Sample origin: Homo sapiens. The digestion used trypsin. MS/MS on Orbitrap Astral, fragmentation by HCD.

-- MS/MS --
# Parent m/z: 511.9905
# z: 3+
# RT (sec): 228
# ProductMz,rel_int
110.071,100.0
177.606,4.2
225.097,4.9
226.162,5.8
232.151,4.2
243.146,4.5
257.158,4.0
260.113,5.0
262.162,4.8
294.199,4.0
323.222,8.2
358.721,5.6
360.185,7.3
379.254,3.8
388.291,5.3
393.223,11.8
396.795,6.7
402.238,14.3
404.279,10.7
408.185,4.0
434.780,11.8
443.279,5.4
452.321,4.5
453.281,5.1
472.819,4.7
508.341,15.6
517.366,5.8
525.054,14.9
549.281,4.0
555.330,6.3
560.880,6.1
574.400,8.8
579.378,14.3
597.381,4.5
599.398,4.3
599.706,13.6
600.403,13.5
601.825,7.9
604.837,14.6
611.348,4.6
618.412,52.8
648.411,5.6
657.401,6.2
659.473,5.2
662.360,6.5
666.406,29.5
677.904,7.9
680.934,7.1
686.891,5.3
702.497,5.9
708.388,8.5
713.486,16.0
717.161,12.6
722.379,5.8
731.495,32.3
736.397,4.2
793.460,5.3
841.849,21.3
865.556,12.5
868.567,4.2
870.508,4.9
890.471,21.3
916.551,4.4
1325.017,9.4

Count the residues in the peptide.
The peptide is 9 residues long.

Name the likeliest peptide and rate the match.
[+304.2071]-VLTIHSAGK[+304.2071], 0.99

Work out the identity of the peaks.
- y1^2+ +K[+304.2071], 226.162
- y2 +G, 508.341
- y3 +A, 579.378
- y4 +S, 666.406
- y5^2+ +H, 402.238
- y6 +I, 916.551
- b1 +[+304.2071]-V, 404.279
- b2 +L, 517.366
- b3 +T, 618.412
- b4 +I, 731.495
- b5^2+ +H, 434.780
- b3-H2O, 600.403
- b4-H2O, 713.486
- internal-HS, 225.097
- H immonium, 110.071